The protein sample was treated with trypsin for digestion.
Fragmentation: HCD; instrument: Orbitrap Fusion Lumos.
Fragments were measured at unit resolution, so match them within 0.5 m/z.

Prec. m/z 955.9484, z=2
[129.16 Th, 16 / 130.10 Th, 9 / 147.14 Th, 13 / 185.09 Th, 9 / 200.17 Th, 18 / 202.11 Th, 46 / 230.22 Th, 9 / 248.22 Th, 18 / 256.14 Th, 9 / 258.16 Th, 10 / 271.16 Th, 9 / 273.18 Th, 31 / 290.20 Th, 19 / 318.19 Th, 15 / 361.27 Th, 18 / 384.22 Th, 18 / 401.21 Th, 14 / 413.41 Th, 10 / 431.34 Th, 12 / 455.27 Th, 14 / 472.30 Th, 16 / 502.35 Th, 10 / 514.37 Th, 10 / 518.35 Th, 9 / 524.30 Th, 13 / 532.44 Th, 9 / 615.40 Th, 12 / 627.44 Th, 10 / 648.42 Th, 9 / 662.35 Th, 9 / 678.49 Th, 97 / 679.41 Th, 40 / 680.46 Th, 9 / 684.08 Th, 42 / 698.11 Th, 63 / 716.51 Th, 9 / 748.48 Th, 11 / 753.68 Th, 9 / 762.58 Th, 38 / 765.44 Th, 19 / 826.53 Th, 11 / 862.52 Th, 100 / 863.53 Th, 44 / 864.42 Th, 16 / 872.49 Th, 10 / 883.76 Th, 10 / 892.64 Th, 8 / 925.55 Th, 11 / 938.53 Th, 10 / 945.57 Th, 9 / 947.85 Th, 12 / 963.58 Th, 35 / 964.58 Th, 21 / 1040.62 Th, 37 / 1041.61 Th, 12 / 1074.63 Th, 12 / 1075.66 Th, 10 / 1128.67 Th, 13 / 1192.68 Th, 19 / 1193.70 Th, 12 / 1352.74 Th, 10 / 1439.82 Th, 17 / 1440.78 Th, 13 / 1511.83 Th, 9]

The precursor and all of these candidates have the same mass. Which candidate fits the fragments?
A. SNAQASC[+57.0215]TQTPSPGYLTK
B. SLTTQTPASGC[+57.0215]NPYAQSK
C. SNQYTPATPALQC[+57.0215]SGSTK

Option A: SNAQASC[+57.0215]TQTPSPGYLTK. Matches (b and y ions) = 15 for A, 1 for B and 6 for C.

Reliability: very high
Fragment assignments:
862.52 y8
678.49 y6
202.11 b2
863.53 y8 13C
679.41 y6 13C
963.58 y9
273.18 b3
964.58 y9 13C
1192.68 y11
765.44 y7
248.22 y2
361.27 y3
384.22 b4-NH3
1439.82 y13
472.30 b5
129.16 y1-H2O
455.27 b5-NH3
401.21 b4
147.14 y1
524.30 y4
1440.78 y13 13C
1074.63 y10-NH3
1193.70 y11 13C
748.48 y7-NH3
1352.74 y12
1075.66 y10-NH3 13C
185.09 b2-NH3
256.14 b3-NH3
945.57 y9-H2O
230.22 y2-H2O